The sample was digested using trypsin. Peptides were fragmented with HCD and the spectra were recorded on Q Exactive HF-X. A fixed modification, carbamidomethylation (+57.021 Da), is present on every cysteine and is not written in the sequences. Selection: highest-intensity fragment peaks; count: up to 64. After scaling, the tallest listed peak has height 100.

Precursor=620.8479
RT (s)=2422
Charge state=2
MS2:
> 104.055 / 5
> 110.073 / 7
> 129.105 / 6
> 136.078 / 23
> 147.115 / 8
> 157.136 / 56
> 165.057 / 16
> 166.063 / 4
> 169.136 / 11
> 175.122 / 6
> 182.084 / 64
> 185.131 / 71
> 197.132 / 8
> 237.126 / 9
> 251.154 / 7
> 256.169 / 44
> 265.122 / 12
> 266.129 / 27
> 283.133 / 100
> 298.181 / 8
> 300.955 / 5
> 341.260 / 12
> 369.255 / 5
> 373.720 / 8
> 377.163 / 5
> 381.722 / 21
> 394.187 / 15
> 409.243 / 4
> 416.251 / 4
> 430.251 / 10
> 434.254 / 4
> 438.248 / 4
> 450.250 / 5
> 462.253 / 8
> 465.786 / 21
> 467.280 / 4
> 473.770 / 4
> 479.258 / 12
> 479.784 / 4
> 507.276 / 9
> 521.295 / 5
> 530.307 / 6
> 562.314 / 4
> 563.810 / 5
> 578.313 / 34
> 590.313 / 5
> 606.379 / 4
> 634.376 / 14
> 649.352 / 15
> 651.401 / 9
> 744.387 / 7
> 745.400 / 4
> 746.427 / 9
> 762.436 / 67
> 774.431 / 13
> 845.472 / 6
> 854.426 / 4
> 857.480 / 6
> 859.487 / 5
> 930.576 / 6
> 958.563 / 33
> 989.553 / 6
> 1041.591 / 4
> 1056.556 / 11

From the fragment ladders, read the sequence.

The precursor has m/z 620.8479 and charge 2+, which gives a neutral mass of 1239.681 Da.

y series, read from the C-terminus, beginning at water plus a proton (19.018):
y1 182.084: +163.066 = Y
y2 283.133: +101.049 = T
y4 479.258: +196.125 = a mass that would fit P + V
y? 1056.556: +577.298 = a gap, not read here
Beyond the last y ion, up to the whole peptide (MH+): 184.13 = a mass that would fit A + L/I

b series, read from the N-terminus, beginning at a proton (1.007):
b2 185.131: +184.124 = a mass that would fit A + L/I
b3 256.169: +71.038 = A
b4 369.255: +113.086 = L/I
b6 634.376: +265.121 = a mass that would fit H + Q
b7 762.436: +128.060 = Q
b8 859.487: +97.051 = P
b9 958.563: +99.076 = V
Going from the last b ion to the whole peptide (MH+ minus water): 264.11 = a mass that would fit T + Y

What the steps support is (184.124 Da)AL(265.121 Da)QPVTY; they leave the rest open. Each L may be isoleucine.

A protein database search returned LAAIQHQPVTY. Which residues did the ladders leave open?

184.124: LA, 184.121 by calculation
265.121: QH, 265.117 by calculation
Total: 1239.661 Da calculated, 1239.681 Da from the precursor.

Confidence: confident, 99%
Marked peaks: imm. H = 110.073; imm. Y = 136.078; a2 = 157.136; internal PV-CO = 169.136; y1 = 182.084; b2 = 185.131; internal PV = 197.132; b3 = 256.169; y2-H2O = 265.122; internal QH = 266.129; y2 = 283.133; internal PVT = 298.181; a4 = 341.260; b4 = 369.255; b7 2+ = 381.722; internal QHQ = 394.187; b8 2+ = 430.251; internal AIQH = 450.250; internal HQPV = 462.253; y4 = 479.258; b9 2+ = 479.784; internal IQHQ = 507.276; b10 2+ = 530.307; a6 = 606.379; b6 = 634.376; b7 = 762.436; y7-H2O = 854.426; b8 = 859.487; b9 = 958.563; b10-H2O = 1041.591; y9 = 1056.556